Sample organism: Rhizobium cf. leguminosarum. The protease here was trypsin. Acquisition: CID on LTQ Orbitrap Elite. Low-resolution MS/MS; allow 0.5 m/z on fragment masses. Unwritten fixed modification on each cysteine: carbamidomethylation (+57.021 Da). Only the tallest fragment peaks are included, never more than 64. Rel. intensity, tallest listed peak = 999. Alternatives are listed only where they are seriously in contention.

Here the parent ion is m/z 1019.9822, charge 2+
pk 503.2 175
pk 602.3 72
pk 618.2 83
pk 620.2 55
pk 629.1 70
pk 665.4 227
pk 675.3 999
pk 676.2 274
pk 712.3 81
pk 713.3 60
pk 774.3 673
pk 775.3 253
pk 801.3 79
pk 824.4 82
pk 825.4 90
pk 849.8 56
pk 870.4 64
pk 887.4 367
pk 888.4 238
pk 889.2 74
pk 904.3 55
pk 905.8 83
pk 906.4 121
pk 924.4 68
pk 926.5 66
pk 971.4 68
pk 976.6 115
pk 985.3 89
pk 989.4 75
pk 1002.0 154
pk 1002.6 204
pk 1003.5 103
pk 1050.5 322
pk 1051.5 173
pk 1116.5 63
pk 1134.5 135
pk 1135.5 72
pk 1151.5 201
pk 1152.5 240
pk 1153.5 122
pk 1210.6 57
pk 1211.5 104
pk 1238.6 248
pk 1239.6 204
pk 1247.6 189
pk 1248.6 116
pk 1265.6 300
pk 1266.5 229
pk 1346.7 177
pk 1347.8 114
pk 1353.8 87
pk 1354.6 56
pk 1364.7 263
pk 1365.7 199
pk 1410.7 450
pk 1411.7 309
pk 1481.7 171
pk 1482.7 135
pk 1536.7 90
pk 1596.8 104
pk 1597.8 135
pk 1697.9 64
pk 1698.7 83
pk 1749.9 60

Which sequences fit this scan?
VEITDAGDSTYIVGDNVDR - confident, 99%

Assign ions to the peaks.
503.2 (y4); 618.2 (y5); 675.3 (y6); 676.2 (y6 iso1); 774.3 (y7); 775.3 (y7 iso1); 801.3 (b8); 887.4 (y8); 906.4 (y17²⁺); 971.4 (b10-H2O); 989.4 (b10); 1050.5 (y9); 1051.5 (y9 iso1); 1134.5 (b11-H2O or y10-NH3); 1151.5 (y10); 1152.5 (b11); 1153.5 (b11 iso1); 1238.6 (y11); 1239.6 (y11 iso1); 1247.6 (b12-H2O); 1248.6 (b12-H2O iso1); 1265.6 (b12); 1266.5 (b12 iso1); 1346.7 (b13-H2O); 1347.8 (b13-H2O iso1); 1364.7 (b13); 1365.7 (b13 iso1); 1410.7 (y13); 1411.7 (y13 iso1); 1481.7 (y14); 1482.7 (y14 iso1); 1536.7 (b15); 1596.8 (y15); 1697.9 (y16); 1749.9 (b17)

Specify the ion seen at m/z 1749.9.
m/z 1749.9, ion b17, the first 17 residues (VEITDAGDSTYIVGDNV), charge 1+.

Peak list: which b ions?
b8, b10, b11, b12, b13, b15 and b17.